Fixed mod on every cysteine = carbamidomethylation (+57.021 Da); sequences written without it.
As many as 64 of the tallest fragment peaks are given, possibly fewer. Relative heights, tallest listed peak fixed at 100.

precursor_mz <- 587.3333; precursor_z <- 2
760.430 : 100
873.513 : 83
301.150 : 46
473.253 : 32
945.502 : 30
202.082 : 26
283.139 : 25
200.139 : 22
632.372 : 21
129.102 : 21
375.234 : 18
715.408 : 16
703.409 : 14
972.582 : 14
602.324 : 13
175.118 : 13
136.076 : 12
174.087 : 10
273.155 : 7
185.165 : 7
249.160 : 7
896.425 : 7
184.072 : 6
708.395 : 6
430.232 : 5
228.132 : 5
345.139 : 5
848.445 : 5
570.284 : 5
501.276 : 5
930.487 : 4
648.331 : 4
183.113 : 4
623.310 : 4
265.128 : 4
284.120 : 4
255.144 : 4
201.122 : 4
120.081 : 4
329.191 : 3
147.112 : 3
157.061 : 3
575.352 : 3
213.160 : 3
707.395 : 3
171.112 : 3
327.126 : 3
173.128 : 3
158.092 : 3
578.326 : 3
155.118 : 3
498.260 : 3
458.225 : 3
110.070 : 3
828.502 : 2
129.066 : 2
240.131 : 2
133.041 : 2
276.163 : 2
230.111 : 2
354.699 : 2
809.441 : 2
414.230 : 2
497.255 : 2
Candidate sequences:
- NSVIGAGSIVTR (prob. 0.99)
Chemical formula: C49H88N16O17
Calculated monoisotopic mass: 1172.6513 Da
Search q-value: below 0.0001
Observed mass: 1172.652 Da
Peak assignments:
760.430 : 100 <y8>
873.513 : 83 <y9>
301.150 : 46 <b3>
473.253 : 32 <none>
945.502 : 30 <none>
202.082 : 26 <b2>
283.139 : 25 <b3-H2O>
200.139 : 22 <none>
632.372 : 21 <y6>
129.102 : 21 <none>
375.234 : 18 <y3>
715.408 : 16 <none>
703.409 : 14 <y7>
972.582 : 14 <y10>
602.324 : 13 <none>
175.118 : 13 <y1>
136.076 : 12 <none>
174.087 : 10 <a2>
273.155 : 7 <a3>
185.165 : 7 <int. VI-CO>
249.160 : 7 <none>
896.425 : 7 <none>
184.072 : 6 <b2-H2O>
708.395 : 6 <none>
430.232 : 5 <none>
228.132 : 5 <none>
345.139 : 5 <none>
848.445 : 5 <none>
570.284 : 5 <none>
501.276 : 5 <none>
930.487 : 4 <none>
648.331 : 4 <none>
183.113 : 4 <int. SI-H2O>
623.310 : 4 <none>
265.128 : 4 <none>
284.120 : 4 <b3-NH3>
255.144 : 4 <none>
201.122 : 4 <int. SI>
120.081 : 4 <none>
329.191 : 3 <none>
147.112 : 3 <none>
157.061 : 3 <none>
575.352 : 3 <y5>
213.160 : 3 <int. VI>
707.395 : 3 <none>
171.112 : 3 <int. IG>
327.126 : 3 <none>
173.128 : 3 <int. SI-CO>
158.092 : 3 <y1-NH3>
578.326 : 3 <precursor-H2O++>
155.118 : 3 <none>
498.260 : 3 <none>
458.225 : 3 <none>
110.070 : 3 <none>
828.502 : 2 <none>
129.066 : 2 <none>
240.131 : 2 <none>
133.041 : 2 <none>
276.163 : 2 <y2>
230.111 : 2 <none>
354.699 : 2 <none>
809.441 : 2 <none>
414.230 : 2 <b4>
497.255 : 2 <none>
Likely co-fragmented peptide: AGTDILTATPGR/2 at m/z 586.82, with b2 129.07, b3 230.11, y3 329.19, b4 345.14, b5 458.23, y5 501.28, y6 602.32, y7 715.41

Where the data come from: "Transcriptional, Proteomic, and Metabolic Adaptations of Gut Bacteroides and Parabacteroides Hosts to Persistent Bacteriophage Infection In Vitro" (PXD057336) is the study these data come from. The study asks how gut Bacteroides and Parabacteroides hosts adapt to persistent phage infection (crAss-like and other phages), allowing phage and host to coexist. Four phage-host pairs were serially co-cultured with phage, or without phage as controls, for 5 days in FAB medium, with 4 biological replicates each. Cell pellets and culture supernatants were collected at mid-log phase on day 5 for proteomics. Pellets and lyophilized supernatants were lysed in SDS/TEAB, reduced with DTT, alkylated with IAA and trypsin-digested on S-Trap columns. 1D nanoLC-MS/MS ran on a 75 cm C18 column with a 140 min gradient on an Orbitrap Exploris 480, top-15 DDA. Digestion: trypsin. MS/MS on Orbitrap Exploris 480, fragmentation by HCD.